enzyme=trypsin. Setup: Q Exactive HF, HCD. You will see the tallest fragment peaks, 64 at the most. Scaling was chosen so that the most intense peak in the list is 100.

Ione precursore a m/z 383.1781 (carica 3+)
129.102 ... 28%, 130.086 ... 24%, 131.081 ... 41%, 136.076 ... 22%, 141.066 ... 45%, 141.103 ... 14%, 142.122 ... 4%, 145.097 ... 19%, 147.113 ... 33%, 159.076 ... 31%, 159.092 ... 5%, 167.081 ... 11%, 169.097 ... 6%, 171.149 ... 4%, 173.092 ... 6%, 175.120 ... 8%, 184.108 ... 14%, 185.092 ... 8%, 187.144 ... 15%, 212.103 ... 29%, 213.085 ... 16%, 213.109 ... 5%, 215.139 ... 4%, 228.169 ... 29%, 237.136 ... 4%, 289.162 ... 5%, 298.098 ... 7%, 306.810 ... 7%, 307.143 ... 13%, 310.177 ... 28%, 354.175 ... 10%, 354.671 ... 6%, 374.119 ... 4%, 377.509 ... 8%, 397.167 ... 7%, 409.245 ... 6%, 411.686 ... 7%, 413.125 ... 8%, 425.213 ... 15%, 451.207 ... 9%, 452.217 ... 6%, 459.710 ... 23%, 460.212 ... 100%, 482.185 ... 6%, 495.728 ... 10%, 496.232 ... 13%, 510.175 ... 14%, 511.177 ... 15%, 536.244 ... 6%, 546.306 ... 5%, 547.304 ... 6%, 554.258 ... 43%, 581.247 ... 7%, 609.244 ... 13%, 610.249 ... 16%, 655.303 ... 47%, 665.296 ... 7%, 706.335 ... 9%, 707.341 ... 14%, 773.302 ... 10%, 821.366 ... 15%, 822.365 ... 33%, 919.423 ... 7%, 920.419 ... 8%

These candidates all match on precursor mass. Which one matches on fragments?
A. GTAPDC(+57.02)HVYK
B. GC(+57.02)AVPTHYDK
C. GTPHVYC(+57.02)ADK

A fits best. b and y ions matched in the spectrum: 8 for A, 2 for B and 2 for C.

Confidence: 0.99
Matched peaks: 129.10 = y1-H2O, 130.09 = y1-NH3, 131.08 = a2, 136.08 = imm(Y), 141.07 = b2-H2O, 147.11 = y1, 159.08 = b2, 212.10 = b3-H2O, 306.81 = y7+++, 310.18 = y2, 397.17 = C(+57.02)HV internal, 409.25 = y3, 413.13 = DC(+57.02)H internal, 459.71 = y7++, 510.18 = PDC(+57.02)H internal, 546.31 = y4, 609.24 = PDC(+57.02)HV internal, 706.34 = y5, 821.37 = y6